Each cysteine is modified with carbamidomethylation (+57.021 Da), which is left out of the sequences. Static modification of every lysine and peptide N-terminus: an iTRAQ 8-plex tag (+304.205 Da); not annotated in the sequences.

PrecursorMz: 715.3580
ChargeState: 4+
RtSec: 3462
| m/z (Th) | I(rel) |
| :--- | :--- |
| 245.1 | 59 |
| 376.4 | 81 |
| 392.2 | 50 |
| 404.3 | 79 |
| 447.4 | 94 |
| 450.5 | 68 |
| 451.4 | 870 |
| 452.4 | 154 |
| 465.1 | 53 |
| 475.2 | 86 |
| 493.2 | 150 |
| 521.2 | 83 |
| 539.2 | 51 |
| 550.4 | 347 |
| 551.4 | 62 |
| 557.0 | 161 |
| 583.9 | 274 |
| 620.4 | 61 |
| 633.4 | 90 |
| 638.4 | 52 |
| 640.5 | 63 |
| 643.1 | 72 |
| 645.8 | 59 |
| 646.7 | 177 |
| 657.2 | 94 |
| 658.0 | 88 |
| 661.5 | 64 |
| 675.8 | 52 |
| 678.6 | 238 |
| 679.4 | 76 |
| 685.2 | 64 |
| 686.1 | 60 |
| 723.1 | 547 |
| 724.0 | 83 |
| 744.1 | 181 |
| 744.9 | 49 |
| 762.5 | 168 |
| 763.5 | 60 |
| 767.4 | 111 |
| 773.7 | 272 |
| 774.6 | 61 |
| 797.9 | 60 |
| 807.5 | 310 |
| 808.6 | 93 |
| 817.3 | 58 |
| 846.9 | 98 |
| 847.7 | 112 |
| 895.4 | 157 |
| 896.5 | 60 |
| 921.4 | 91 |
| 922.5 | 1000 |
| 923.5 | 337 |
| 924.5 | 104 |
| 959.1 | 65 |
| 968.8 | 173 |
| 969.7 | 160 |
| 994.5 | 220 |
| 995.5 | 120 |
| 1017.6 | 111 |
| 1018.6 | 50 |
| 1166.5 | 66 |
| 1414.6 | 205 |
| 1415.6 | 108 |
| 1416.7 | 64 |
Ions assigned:
* 376.4 = b1
* 404.3 = y4^2
* 447.4 = b2
* 451.4 = y1
* 452.4 = y1 isotope
* 550.4 = y2
* 551.4 = y2 isotope
* 583.9 = b8^2
* 633.4 = b4
* 661.5 = y3-NH3
* 678.6 = y3
* 679.4 = y3 isotope
* 723.1 = y11^2
* 762.5 = b5
* 763.5 = b5 isotope
* 773.7 = y12^2
* 807.5 = y4
* 808.6 = y4 isotope
* 846.9 = y13^2
* 922.5 = b6
* 923.5 = b6 isotope
* 1017.6 = b17-H2O^2
* 1166.5 = b8
* 1414.6 = b10
* 1415.6 = b10 isotope
Peptide call: AAGEECPM[Oxidation]FTPPGGETVEQVK [0.99]
Mods: oxidation on M8
Chemical formula: C109[13C]14H196N30[15N]2O41S2
Monoisotopic mass: 2857.4088 Da
Error: -2.0 ppm
Backbone bonds with an ion: 12 of 20
From protein: Fructose-2,6-bisphosphatase TIGAR (Tigar, A0A0G2K8S8)
Protein positions: 109-129
Precursor neutral mass: 2857.403 Da
Order not shown by the fragments: G3-E4, P7-M8, P11-V17

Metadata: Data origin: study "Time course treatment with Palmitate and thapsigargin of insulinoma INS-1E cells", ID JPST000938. The sample was prepared from Rattus rattus. Recorded for this sample: material: INS-1E insulinoma cells; strain: INS-1E. Protein cleavage by trypsin. Fragmentation by CID; spectra measured on LTQ Orbitrap Velos. Fragment m/z values are accurate only to about 0.5.